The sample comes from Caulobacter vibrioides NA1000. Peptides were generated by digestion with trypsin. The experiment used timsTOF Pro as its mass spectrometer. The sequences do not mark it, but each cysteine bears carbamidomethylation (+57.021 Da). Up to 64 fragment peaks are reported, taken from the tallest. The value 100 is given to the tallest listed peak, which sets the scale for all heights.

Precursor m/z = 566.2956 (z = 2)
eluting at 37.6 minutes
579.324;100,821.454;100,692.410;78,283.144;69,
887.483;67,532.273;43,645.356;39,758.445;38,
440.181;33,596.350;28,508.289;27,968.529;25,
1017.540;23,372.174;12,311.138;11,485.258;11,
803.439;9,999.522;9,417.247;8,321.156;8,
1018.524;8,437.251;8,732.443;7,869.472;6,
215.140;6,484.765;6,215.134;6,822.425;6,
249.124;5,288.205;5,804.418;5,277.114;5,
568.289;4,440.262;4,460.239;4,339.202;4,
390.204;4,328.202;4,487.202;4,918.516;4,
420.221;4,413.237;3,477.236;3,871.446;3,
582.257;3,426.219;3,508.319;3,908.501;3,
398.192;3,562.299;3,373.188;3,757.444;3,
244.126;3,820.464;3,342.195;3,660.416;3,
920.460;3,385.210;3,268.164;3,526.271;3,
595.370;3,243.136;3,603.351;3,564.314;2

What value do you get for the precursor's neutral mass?
A neutral mass of 1130.577 Da follows from (m/z − 1.00728) × 2.

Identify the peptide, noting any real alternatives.
YFEIAAVYR, probability 99%

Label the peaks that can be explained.
a2 283.144
b2 311.138
y2-NH3 321.156
internal EIAA 385.210
internal FEI 390.204
y3-NH3 420.221
y3 437.251
b3 440.181
y8²⁺ 484.765
y4 508.289
y5-NH3 562.299
y5 579.324
y6 692.410
y7-H2O 803.439
y7 821.454
y8 968.529
Likely interfering peptide: IEELIDELR, charge 2, m/z 565.31; its peaks: b2 243.136, y2 288.205, b3 372.174, y3 417.247, y4 532.273, y5 645.356, y6 758.445, y7 887.483